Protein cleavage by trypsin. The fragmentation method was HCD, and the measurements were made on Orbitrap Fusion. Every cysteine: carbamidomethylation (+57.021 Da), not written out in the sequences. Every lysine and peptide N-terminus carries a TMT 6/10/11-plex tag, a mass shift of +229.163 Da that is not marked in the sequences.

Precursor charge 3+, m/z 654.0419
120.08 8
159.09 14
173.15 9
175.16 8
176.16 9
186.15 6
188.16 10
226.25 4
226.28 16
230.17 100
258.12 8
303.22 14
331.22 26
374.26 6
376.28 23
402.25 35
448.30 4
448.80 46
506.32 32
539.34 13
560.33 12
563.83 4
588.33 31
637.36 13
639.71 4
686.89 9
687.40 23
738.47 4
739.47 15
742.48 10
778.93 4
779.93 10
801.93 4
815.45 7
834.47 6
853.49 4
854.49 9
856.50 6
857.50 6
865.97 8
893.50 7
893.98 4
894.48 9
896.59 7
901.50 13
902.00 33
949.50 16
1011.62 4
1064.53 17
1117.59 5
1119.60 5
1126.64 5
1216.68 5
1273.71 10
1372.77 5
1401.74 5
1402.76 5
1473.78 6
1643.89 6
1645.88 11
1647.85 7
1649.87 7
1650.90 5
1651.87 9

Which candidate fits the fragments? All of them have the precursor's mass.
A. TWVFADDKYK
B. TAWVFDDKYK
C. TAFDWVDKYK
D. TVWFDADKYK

Answer: B

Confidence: 99%
Fragment matches: 230.17 -> intact tag, 448.80 -> y3(2+), 402.25 -> b2, 506.32 -> y4(2+), 588.33 -> b3, 331.22 -> b1, 376.28 -> y1, 687.40 -> b4, 1064.53 -> b7, 949.50 -> b6, 159.09 -> immonium W, 303.22 -> a1, 637.36 -> y6(2+), 539.34 -> y2, 560.33 -> a3, 779.93 -> y8(2+), 1273.71 -> y6, 686.89 -> y7(2+), 258.12 -> int. AW, 120.08 -> immonium F, 815.45 -> y9(2+), 896.59 -> y3, 834.47 -> b5, 374.26 -> a2, 1372.77 -> y7, 1126.64 -> y5, 1011.62 -> y4, 563.83 -> y5(2+)